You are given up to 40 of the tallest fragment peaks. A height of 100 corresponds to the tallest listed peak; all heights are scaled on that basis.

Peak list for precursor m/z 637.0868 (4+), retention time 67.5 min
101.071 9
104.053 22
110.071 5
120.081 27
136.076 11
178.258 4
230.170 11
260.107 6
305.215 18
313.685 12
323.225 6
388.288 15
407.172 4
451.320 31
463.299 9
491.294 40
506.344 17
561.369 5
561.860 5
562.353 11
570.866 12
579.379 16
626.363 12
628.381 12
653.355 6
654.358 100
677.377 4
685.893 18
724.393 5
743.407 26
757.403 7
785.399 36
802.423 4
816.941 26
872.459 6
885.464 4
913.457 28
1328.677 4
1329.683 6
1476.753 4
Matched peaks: 451.320 = y1 +K[TMTpro], 579.379 = y2 +Q, 506.344 = y3++ +K[TMTpro], 570.866 = y4++ +E, 628.381 = y5++ +D, 685.893 = y6++ +D, 743.407 = y7++ +D, 816.941 = y8++ +F, 491.294 = b1 +[TMTpro]-W, 654.358 = b2 +Y, 785.399 = b3 +M, 913.457 = b4 +Q, 561.369 = y2-H2O, 562.353 = y2-NH3, 561.860 = y4-H2O++, 677.377 = y6-NH3++, 872.459 = y9-NH3++, 463.299 = a1, 626.363 = a2, 757.403 = a3, 885.464 = a4, 260.107 = int(MQ), 101.071 = Q immonium, 104.053 = M immonium, 120.081 = F immonium, 136.076 = Y immonium, 305.215 = cleaved tag
Sequence: [TMTpro]-WYMQFDDDEK[TMTpro]QK[TMTpro]
Confidence in the match: 99%
Formula: C97[13C]21H176N20[15N]6O33S
Calculated monoisotopic mass: 2544.3140 Da
Precursor error: +1.6 ppm
Bonds covered: 11 of 11
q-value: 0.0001
Protein match: AP-2 complex subunit sigma (Ap2s1, P62743)
Organism: Mus musculus
Observed mass: 2544.318 Da

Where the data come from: Sample from Mus musculus. Conditions of this sample: material: heart. The digestion used trypsin. Fragmentation by HCD; spectra measured on Orbitrap Fusion Lumos.